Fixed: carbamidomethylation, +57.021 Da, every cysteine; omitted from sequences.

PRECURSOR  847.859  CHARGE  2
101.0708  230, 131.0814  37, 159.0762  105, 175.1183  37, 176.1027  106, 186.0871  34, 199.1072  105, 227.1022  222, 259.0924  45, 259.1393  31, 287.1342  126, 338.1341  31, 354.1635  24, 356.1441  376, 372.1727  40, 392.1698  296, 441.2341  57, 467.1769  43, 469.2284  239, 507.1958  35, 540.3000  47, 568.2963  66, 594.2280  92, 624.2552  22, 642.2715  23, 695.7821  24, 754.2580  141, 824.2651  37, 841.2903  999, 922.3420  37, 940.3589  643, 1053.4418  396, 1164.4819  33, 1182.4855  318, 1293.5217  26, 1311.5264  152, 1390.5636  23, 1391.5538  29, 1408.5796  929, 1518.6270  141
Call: TGQPEELVSCSDCGR
Probability correct: 0.99
Calculated mass: 1693.7036 Da
Backbone bonds with an ion: 12 of 14
Order not fixed by the main ion series: T1-G2, C13-G14
Matched peaks:
y1	175.1183
y3	392.1698
y4	507.1958
y5	594.2280
y6	754.2580
y7	841.2903
y8	940.3589
y9	1053.4418
y10	1182.4855
y11	1311.5264
y12	1408.5796
b2	159.0762
b3	287.1342
b6	642.2715
y7-NH3	824.2651
y8-H2O	922.3420
y10-H2O	1164.4819
y11-H2O	1293.5217
y12-H2O	1390.5636
y12-NH3	1391.5538
y12-H2O 2+	695.7821
y13-H2O	1518.6270
b6-H2O	624.2552
a2	131.0814
a3	259.1393
internal GQ	186.0871
internal PE-CO	199.1072
internal PE	227.1022
internal EE	259.0924
internal PEE-H2O	338.1341
internal EEL-H2O	354.1635
internal PEE	356.1441
internal EEL	372.1727
internal PEEL	469.2284
internal PEELV	568.2963
immonium Q	101.0708

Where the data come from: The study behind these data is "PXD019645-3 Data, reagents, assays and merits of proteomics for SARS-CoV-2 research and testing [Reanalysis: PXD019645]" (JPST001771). The sample: material: cells. Peptides were generated by digestion with trypsin. Recorded on Orbitrap Fusion Lumos.